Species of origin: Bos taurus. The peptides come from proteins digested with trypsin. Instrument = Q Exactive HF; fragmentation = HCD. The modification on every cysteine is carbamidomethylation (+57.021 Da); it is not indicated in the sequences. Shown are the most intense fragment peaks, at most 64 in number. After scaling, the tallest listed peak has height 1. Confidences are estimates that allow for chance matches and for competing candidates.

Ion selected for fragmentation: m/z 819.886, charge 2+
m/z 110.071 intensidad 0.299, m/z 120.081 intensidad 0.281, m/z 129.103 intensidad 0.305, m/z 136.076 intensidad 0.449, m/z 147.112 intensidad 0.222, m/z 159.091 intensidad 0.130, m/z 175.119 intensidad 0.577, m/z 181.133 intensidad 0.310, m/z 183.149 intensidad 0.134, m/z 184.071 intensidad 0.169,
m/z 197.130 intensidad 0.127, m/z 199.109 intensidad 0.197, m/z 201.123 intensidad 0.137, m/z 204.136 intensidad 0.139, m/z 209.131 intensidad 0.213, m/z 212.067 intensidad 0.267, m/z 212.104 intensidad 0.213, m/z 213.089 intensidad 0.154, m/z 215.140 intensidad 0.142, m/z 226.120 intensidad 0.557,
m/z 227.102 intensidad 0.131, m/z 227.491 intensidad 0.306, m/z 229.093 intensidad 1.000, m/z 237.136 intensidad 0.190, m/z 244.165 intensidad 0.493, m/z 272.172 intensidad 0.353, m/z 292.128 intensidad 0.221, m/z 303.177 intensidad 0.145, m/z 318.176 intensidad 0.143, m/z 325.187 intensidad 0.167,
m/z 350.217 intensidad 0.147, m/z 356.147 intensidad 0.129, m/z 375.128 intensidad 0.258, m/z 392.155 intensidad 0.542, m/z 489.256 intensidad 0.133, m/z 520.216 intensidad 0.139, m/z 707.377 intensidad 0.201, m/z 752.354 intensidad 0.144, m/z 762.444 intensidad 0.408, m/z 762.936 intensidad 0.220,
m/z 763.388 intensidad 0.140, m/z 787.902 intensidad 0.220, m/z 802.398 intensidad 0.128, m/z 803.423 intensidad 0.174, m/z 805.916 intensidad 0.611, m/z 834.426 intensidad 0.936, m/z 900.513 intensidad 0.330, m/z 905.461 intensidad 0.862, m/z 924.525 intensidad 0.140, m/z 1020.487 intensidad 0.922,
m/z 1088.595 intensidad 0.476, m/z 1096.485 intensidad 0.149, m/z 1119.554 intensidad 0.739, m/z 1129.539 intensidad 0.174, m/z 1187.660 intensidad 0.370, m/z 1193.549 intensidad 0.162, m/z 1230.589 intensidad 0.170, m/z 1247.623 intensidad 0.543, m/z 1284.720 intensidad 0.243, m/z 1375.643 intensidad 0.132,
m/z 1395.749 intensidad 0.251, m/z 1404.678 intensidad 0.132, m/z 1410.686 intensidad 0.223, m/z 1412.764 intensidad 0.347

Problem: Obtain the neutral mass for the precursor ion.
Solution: Result 1637.757 Da; calc: (m/z − 1.00728) × 2.

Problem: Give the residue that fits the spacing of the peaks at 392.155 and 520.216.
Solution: The difference is 128.061, which corresponds to glutamine (Q), residue mass 128.059.

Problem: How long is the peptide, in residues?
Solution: Residues: 13.

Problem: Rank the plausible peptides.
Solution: NNYQVDAPFTWQR
ID confidence: 99%
Other candidates: none in contention

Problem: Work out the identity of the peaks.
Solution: 120.081 -> immonium F, 136.076 -> immonium Y, 159.091 -> immonium W, 175.119 -> y1, 212.067 -> b2-17, 229.093 -> b2, 292.128 -> internal-YQ, 303.177 -> y2, 375.128 -> b3-17, 392.155 -> b3, 489.256 -> y3, 520.216 -> b4, 834.426 -> y6, 905.461 -> y7, 1020.487 -> y8, 1119.554 -> y9, 1230.589 -> y10-17, 1247.623 -> y10, 1410.686 -> y11

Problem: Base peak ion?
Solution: m/z 229.093 is b2: the first 2 residues (NN), charge 1+.